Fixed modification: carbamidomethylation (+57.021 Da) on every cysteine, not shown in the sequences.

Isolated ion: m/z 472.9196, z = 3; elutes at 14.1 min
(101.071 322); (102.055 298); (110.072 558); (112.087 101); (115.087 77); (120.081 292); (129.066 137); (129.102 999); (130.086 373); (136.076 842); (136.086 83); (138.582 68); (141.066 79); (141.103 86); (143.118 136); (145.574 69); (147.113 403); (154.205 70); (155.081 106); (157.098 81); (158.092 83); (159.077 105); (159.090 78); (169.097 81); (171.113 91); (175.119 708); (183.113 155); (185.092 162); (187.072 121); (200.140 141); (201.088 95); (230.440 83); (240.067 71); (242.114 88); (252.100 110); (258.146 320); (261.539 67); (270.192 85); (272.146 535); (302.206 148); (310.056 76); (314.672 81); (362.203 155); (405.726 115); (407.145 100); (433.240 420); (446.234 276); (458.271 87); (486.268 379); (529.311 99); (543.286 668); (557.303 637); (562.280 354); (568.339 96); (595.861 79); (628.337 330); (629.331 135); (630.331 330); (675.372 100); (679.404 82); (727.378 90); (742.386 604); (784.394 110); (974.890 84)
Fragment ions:
147.113  y1
362.203  y3
433.240  y4
562.280  y5
675.372  y6
270.192  b2
486.268  b4
557.303  b5
628.337  b6
314.672  b6 2+
742.386  b7
129.102  y1-H2O
130.086  y1-NH3
258.146  y2-NH3
458.271  a4
529.311  a5
101.071  Imm-Q
102.055  Imm-E
112.087  Imm-R-NH3
Call: LRSEAANLEASQK
Confidence: 0.99
Molecular formula: C58H101N19O22
Calculated mass: 1415.7369 Da
Error: +0.1 ppm
Intensity explained: 44%
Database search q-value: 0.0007
Observed mass: 1415.737 Da
Residues whose order the peaks leave open: L1-R2, S3-E4, S11-Q12

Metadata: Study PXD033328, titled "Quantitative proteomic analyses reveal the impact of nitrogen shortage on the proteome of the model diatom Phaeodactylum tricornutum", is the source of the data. Sample: Phaeodactylum tricornutum. Conditions of this sample: strain: Pt1 CCMP2561; material: cells; time: 7 days. Digestion protease: trypsin. Peptides were fragmented with HCD and the spectra were recorded on Q Exactive HF.